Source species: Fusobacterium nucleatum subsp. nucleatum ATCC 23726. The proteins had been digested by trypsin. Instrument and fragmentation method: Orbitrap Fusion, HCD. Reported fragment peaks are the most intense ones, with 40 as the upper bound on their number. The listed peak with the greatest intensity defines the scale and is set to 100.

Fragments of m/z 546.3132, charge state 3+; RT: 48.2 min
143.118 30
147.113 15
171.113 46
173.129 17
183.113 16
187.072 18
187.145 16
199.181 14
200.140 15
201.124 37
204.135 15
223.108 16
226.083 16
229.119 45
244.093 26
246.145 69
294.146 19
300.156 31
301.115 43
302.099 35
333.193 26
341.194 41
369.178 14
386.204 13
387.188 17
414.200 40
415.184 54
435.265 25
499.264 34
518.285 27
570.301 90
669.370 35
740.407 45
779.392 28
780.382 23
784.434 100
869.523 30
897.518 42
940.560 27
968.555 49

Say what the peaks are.
147.11 y1 | 199.18 a2 | 204.14 y2 | 341.19 y3 | 499.26 y5 | 570.30 y6 | 669.37 y7 | 740.41 y8 | 784.43 b7 | 869.52 a8 | 897.52 b8 | 940.56 a9 | 968.56 b9

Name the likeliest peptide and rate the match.
1) LLNRETGIAVAGTHGK	0.90